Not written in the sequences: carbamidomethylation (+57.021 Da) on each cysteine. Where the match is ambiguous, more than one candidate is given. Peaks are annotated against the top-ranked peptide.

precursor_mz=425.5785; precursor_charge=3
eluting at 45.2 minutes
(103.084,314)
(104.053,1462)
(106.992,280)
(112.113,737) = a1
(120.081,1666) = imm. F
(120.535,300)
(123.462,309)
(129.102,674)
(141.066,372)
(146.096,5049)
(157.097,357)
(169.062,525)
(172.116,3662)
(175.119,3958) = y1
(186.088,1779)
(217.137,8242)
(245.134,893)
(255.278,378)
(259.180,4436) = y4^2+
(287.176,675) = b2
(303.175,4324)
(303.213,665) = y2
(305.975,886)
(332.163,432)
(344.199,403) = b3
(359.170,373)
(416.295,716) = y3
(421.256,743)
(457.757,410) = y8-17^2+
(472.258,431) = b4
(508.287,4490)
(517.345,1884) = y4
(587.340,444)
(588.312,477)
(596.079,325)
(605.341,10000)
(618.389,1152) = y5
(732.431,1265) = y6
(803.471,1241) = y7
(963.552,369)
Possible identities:
1. [Delta:H(2)C(2)]-IFGQANTTLKR (85%)
Mods: an acetaldehyde adduct on the N-terminus
Calculated mass: 1273.7143 Da
Explained intensity: 29%
Backbone bonds with an ion: 9 of 10
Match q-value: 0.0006
Taxon: Homo sapiens

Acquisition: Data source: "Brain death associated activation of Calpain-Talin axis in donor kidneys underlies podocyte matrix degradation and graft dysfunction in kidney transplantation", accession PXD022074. The sample comes from Homo sapiens. Sample details: run type: fraction series; material: kidney cortex biopsy, pooled; fraction: gel slice 10. The protease here was trypsin. Acquired on Q Exactive HF.